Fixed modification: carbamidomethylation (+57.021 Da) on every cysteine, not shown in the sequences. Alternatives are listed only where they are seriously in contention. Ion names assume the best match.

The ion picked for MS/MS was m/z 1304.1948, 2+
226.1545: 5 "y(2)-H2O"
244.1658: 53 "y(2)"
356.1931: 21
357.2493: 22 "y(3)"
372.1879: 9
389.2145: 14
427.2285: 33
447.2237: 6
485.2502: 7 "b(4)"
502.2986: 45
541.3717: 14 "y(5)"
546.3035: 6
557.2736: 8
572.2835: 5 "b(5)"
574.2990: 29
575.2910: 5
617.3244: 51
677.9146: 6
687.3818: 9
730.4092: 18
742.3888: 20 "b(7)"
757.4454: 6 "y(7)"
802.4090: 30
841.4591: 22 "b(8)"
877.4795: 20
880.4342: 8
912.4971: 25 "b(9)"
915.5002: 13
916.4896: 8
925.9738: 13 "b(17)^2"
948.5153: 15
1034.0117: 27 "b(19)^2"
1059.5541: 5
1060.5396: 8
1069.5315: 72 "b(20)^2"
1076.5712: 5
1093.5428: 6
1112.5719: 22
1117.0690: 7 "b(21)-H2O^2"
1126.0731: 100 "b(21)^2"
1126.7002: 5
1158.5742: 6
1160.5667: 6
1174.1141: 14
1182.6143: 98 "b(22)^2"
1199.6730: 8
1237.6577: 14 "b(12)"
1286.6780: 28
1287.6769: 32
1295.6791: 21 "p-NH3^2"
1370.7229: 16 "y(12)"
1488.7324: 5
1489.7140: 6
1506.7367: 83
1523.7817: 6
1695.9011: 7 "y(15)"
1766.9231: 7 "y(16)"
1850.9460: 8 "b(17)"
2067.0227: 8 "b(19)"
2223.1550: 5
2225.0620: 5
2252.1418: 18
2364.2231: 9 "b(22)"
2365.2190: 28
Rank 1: FTVHSGLVAPLDRENVDTDAIIPK
Estimated probability: 0.90
Calculated mass: 2606.3704 Da | Mass error: +1.8 ppm | Matched intensity: 47% | Bond coverage: 11 of 23 | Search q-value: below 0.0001 | Protein's organism: Cupriavidus necator | Residues whose order the peaks leave open: F1-H4, G6-L7, P10-D12, R13-D17, T18-D19, P23-K24

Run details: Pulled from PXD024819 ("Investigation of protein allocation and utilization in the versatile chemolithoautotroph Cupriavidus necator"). Sample source (organism): Cupriavidus necator H16. For digestion, trypsin was used. Acquisition: HCD on Q Exactive HF.